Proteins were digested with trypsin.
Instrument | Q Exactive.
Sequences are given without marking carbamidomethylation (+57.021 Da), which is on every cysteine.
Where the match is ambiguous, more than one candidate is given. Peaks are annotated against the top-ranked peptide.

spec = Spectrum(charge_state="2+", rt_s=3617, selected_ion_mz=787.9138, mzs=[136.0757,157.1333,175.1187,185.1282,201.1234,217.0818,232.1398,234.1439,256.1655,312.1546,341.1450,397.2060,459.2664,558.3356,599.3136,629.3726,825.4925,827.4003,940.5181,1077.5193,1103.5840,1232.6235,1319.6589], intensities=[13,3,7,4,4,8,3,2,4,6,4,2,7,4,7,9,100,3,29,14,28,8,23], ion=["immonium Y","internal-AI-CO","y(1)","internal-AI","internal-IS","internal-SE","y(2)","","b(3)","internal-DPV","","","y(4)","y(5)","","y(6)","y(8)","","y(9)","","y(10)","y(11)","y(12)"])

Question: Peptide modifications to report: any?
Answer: None.

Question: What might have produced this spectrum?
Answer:
  AAISEYDPVAVQVGR (prob. 99%)

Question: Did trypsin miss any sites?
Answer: Missed sites: 0.

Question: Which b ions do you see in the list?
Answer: b3.

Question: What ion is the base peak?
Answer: Identity of m/z 825.4925: y(8) - the last 8 residues (PVAVQVGR), charge 1+.